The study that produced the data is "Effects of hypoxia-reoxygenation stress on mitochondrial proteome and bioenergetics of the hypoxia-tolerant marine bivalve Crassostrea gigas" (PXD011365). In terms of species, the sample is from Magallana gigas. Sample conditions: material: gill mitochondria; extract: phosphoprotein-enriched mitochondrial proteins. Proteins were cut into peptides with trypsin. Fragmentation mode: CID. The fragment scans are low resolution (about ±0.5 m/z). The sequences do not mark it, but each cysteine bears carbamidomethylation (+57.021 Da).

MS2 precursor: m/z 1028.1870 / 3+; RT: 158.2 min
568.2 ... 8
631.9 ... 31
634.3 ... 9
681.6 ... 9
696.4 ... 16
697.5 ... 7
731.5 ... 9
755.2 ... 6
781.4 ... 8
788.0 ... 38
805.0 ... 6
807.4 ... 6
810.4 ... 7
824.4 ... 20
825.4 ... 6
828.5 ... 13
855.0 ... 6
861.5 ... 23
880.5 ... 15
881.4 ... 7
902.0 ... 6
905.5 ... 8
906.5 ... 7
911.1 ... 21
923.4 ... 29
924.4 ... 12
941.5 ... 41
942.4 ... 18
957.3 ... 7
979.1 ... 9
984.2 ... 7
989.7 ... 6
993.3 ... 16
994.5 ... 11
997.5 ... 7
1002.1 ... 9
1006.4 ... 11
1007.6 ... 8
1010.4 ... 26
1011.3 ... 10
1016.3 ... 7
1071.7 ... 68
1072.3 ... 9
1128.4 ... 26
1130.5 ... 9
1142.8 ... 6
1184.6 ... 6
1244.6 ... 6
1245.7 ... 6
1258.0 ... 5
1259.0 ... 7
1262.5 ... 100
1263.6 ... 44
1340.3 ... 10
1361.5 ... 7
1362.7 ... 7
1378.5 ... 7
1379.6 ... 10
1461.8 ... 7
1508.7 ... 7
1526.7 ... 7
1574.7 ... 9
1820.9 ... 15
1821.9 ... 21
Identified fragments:
- 568.2: y4
- 696.4: y5
- 824.4: y6
- 923.4: y7
- 1262.5: y10
- 631.9: y10++
- 1361.5: y11
- 681.6: y11++
- 1508.7: y12
- 1071.7: y17++
- 1128.4: y18++
- 1184.6: y19++
- 828.5: b8
- 941.5: b9
- 1461.8: b13
- 731.5: b13++
- 1574.7: b14
- 788.0: b14++
- 861.5: b15++
- 1820.9: b16
- 911.1: b16++
- 1130.5: b20++
- 1258.0: b22++
- 807.4: y6-NH3
- 905.5: y7-H2O
- 1244.6: y10-H2O
- 1245.7: y10-NH3
- 810.4: b8-H2O
- 902.0: b16-H2O++
- 697.5: y5 isotope
- 825.4: y6 isotope
- 924.4: y7 isotope
- 942.4: b9 isotope
- 1263.6: y10 isotope
- 1362.7: y11 isotope
- 1821.9: b16 isotope
Sequences that fit:
1. SLSELGQIIPMEYIFVPELVQQYDDR, probability 0.90
PTMs: none | Molecular formula: C140H216N32O44S | Calculated monoisotopic mass: 3081.5369 Da | Error: +0.7 ppm | Matched intensity: 72% | Cleavages seen: 11 of 25 | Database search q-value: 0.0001